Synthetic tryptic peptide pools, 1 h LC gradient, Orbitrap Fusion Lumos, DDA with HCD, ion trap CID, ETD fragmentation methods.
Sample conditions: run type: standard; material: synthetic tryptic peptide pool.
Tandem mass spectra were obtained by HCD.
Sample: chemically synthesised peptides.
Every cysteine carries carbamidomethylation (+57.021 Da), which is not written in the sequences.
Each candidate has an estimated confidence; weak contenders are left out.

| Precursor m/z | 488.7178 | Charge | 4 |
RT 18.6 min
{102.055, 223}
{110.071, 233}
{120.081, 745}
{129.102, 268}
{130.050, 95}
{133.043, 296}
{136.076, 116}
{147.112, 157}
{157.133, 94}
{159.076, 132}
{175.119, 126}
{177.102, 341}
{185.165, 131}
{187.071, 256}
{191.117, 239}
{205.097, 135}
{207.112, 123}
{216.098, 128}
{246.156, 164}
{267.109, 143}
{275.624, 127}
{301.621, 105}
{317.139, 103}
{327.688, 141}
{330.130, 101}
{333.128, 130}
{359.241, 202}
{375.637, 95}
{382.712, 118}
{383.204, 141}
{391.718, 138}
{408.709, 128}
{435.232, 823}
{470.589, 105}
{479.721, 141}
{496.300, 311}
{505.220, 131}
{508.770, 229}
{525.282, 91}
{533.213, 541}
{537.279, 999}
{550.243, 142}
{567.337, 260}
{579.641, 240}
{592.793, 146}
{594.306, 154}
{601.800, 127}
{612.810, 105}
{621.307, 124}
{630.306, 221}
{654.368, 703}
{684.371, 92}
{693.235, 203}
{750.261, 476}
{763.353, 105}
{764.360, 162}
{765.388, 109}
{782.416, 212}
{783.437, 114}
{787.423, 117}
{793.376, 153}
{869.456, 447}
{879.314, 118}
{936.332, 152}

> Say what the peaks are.
102.055: E immonium, 110.071: H immonium, 120.081: F immonium, 133.043: C(cam) immonium, 159.076: b2^2, 175.119: y1, 177.102: internal GF-CO, 187.071: internal GE, 205.097: internal GF, 216.098: internal SQ, 246.156: y2, 267.109: b4^2, 317.139: b2, 327.688: y6^2, 359.241: y3, 375.637: b6^2, 382.712: y7-H2O^2, 383.204: y7-NH3^2, 391.718: y7^2, 435.232: y8^2, 496.300: y4, 505.220: a4, 508.770: y9^2, 533.213: b4, 537.279: y10^2, 567.337: y5, 592.793: y11-H2O^2, 601.800: y11^2, 621.307: y12-H2O^2, 630.306: y12^2, 654.368: y6, 693.235: b5, 750.261: b6, 782.416: y7, 869.456: y8, 879.314: b7, 936.332: b8

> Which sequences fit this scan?
RCSECGEGFSQSAHLAR
Confidence: 0.99

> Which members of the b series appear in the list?
b2, b4, b5, b6, b7 and b8.